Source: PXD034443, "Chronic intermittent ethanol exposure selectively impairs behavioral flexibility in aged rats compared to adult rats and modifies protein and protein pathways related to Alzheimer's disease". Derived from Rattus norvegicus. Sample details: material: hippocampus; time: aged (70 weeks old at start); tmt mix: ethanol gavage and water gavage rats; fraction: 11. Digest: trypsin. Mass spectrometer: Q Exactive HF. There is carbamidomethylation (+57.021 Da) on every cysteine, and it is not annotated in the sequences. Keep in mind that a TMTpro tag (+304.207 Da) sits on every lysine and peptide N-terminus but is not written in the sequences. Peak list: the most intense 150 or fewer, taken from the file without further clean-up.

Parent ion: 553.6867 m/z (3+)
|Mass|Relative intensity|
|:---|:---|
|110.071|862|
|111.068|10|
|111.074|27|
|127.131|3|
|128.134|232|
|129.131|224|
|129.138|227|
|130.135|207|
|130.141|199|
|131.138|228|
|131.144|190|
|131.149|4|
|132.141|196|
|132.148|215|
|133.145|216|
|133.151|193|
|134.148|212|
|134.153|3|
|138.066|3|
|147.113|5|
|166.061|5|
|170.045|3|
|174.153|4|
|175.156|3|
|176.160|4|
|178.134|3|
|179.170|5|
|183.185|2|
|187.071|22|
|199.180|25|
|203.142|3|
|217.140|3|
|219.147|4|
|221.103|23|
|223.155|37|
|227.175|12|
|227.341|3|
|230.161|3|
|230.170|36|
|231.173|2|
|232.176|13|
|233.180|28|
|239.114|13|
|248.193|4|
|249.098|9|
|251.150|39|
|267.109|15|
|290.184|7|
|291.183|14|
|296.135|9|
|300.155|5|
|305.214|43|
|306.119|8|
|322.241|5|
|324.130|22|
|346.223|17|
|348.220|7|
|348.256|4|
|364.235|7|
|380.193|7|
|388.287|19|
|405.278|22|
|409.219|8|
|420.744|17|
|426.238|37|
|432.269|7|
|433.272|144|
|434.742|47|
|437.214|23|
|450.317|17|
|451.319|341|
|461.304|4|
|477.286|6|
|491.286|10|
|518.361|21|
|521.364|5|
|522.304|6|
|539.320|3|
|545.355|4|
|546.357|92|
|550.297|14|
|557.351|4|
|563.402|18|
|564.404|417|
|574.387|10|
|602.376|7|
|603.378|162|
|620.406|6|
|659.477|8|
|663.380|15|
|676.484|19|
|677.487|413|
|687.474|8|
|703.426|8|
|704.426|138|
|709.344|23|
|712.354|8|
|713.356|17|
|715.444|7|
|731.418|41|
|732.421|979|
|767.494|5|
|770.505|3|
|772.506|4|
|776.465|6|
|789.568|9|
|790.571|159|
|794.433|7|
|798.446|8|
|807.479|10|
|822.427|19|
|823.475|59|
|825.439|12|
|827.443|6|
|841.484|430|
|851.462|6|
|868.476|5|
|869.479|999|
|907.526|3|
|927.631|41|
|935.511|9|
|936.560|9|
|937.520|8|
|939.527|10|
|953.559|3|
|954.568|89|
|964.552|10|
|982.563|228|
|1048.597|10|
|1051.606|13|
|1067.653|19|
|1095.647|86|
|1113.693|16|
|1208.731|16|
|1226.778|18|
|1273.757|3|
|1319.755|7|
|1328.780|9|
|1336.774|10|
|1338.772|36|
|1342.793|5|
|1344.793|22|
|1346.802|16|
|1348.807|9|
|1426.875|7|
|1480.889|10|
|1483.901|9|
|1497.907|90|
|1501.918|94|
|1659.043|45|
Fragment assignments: 451.32 y1 +K; 564.40 y2 +L; 677.49 y3 +L; 790.57 y4 +L; 927.63 y5 +H; 1113.69 y7 +GE; 557.35 y7++; 1226.78 y8 +I; 433.27 b1 +Q; 546.36 b2 +I; 603.38 b3 +G; 732.42 b4 +E; 869.48 b5 +H; 982.56 b6 +L; 1095.65 b7 +L; 1208.73 b8 +L; 659.48 y3-H2O; 851.46 b5-H2O; 426.24 b5-H2O++; 964.55 b6-H2O; 539.32 b7-H2O++; 405.28 a1; 518.36 a2; 704.43 a4; 841.48 a5; 954.57 a6; 1067.65 a7; 1659.04 precursor; 187.07 int(GE); 199.18 int(LL-CO); 223.16 int(HL-CO); 227.18 int(LL); 239.11 int(EH-CO); 249.10 int(EH-H2O); 251.15 int(HL); 267.11 int(EH); 300.16 int(IGE); 306.12 int(GEH-H2O); 324.13 int(GEH); 364.24 int(HLL); 380.19 int(EHL); 437.21 int(IGEH); 110.07 H immonium; 305.21 whole tag; 127.13 tag reporter; 128.13 tag reporter; 129.13 tag reporter; 129.14 tag reporter; 130.14 tag reporter; 130.14 tag reporter; 131.14 tag reporter; 131.14 tag reporter; 131.15 tag reporter; 132.14 tag reporter; 132.15 tag reporter; 133.15 tag reporter; 133.15 tag reporter; 134.15 tag reporter; 134.15 tag reporter; 111.07 H immonium isotope
Candidates, best first:
1. QIGEHLLLK, 0.99
Elemental formula: C64[13C]14H133N15[15N]4O19
Monoisotopic mass: 1658.0376 Da
Precursor mass error: +0.4 ppm
Matched intensity: 89%
Stretches of unproven order: none